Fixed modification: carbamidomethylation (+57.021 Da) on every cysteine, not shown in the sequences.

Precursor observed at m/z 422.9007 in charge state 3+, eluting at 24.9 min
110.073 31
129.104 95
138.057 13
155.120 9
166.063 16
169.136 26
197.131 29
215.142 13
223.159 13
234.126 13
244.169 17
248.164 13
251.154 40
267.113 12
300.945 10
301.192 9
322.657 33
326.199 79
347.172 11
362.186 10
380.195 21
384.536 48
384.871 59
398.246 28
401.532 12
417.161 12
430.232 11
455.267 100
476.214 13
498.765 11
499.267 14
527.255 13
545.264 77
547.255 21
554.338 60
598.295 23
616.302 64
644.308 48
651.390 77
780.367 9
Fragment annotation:
129.104 y1-H2O
169.136 int(PV-CO)
197.131 int(PV)
244.169 y2
301.192 b3
326.199 y7 2+
398.246 y4
430.232 b4
455.267 y5
527.255 b5-H2O
545.264 b5
554.338 y6
598.295 b6-H2O
616.302 b6
651.390 y7
Candidate: KATEDAPVGPGPK [high, 99%]
Modified residues: none
Molecular formula: C55H91N15O19
Calculated monoisotopic mass: 1265.6616 Da
Bonds covered: 8 of 12
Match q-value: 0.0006
Source protein: Dipeptidase PepV (pepV, A0AAW9K5N3)
Residues: 34-46
Organism: Carnobacterium maltaromaticum
Measured neutral mass: 1265.680 Da
Order not fixed by the main ion series: K1-T3, P10-G11, P12-K13

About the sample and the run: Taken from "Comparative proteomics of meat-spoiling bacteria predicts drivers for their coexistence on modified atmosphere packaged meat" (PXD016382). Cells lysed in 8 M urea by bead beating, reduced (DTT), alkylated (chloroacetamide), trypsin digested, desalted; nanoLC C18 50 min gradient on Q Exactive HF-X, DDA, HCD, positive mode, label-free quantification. The sample: material: bacterial cells; medium: meat simulation medium; time: exponential growth phase. Digestion was done with trypsin. The instrument in this experiment was Q Exactive HF-X; ions were fragmented by HCD.